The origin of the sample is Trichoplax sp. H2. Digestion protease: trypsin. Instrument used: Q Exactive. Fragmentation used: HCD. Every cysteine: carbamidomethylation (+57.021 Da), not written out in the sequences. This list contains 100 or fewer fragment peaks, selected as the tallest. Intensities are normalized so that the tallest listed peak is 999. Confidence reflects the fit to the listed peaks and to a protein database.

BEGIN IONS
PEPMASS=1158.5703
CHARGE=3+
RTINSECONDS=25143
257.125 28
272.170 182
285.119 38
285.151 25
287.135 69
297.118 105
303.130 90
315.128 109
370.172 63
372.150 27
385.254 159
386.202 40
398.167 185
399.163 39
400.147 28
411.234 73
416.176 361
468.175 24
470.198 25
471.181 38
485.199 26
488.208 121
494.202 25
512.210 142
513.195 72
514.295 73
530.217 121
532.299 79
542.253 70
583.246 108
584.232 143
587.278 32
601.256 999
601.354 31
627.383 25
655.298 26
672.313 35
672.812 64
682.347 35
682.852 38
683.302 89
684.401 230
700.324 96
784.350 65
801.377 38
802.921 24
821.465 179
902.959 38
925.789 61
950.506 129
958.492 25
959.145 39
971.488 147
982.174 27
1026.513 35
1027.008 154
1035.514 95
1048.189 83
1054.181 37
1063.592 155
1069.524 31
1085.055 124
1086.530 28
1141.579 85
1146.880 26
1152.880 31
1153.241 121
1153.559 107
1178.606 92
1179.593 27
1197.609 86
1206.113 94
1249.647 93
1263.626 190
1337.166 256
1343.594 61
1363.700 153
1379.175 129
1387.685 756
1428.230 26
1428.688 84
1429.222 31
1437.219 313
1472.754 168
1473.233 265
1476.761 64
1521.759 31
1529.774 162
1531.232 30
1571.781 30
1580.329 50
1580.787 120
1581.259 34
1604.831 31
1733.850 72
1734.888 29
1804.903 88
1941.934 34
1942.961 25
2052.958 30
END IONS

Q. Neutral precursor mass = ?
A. Multiplying (m/z − 1.00728) by 3 gives a neutral mass of 3472.689 Da.

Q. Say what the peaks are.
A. 272.170 (y2), 385.254 (y3), 514.295 (y4), 627.383 (y5), 684.401 (y6), 821.465 (y7), 411.234 (y7^2), 950.506 (y8), 1063.592 (y9), 532.299 (y9^2), 1178.606 (y10), 1249.647 (y11), 1363.700 (y12), 682.347 (y12^2), 1476.761 (y13), 1604.831 (y14), 802.921 (y14^2), 1733.850 (y15), 1804.903 (y16), 902.959 (y16^2), 971.488 (y17^2), 1035.514 (y18^2), 1085.055 (y19^2), 1141.579 (y20^2), 1206.113 (y21^2), 1263.626 (y22^2), 1337.166 (y23^2), 1387.685 (y24^2), 1437.219 (y25^2), 1472.754 (y26^2), 1529.774 (y27^2), 315.128 (b3), 416.176 (b4), 530.217 (b5), 601.256 (b6), 700.324 (b7), 801.377 (b8), 1026.513 (y18-18^2), 1027.008 (y18-17^2), 1197.609 (y21-17^2), 1379.175 (y24-17^2), 1428.230 (y25-18^2), 1428.688 (y25-17^2), 1571.781 (y28-17^2), 297.118 (b3-18), 398.167 (b4-18), 512.210 (b5-18), 513.195 (b5-17), 583.246 (b6-18), 584.232 (b6-17), 683.302 (b7-17), 784.350 (b8-17), 287.135 (a3), 1152.880 (precursor-17^3), 285.119 (SNT-18 internal), 303.130 (SNT internal), 386.202 (TNAV internal), 682.852 (y12^2+i)

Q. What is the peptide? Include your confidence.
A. [+42.0106]-ASNTNAVTFDELVQHAEQLNADIEHGLELPR (99%)

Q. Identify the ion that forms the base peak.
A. You are looking at b6 at m/z 601.256, which corresponds to the first 6 residues (ASNTNA), charge 1+.

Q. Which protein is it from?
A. Nuclear pore protein (TRIADDRAFT_49781, B3RJ10, Trichoplax adhaerens), residues 2 to 32.